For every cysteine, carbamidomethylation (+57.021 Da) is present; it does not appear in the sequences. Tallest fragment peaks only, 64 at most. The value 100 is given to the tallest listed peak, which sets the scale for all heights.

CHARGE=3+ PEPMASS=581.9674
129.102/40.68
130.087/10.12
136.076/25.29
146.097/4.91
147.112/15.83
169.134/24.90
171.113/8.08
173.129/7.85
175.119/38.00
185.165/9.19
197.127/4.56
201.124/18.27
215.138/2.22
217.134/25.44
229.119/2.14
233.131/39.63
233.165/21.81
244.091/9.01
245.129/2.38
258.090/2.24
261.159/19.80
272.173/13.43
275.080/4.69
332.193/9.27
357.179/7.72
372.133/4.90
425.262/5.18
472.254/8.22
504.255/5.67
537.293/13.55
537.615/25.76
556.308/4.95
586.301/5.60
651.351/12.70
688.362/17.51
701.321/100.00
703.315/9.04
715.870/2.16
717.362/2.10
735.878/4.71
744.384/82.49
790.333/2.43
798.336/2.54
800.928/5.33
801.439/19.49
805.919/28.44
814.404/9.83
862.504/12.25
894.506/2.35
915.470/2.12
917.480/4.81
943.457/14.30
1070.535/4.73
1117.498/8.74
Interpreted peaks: 147.11: y1; 332.19: y3; 688.36: y6; 801.44: y7; 472.25: b4; 586.30: b6; 701.32: b7; 814.40: b8; 943.46: b9; 129.10: y1-H2O; 130.09: y1-NH3; 201.12: y2-NH3; 556.31: y5-NH3; 357.18: internal-LDQ
Likeliest peptide: LRSDGGDIELDQLNAK, firm, 99%
Modified residues: none | Bond coverage: 8 of 15 | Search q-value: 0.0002 | Measured neutral mass: 1742.880 Da | Order taken from the database: L1-D4, D11-L13, N14-A15

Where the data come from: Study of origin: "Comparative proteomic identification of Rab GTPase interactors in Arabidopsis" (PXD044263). The origin of the sample is Arabidopsis thaliana. Conditions of this sample: strain: Col-0; material: roots; treatment: naphthyl acetic acid; dose: 5 µM; time: 3 days after treatment (17 days growth); medium: 0.3x Murashige and Skoog, 1% sucrose, liquid; extract: anti-GFP co-immunoprecipitation of crosslinked microsomes. Protease for the digest: trypsin. Which instrument? Q Exactive.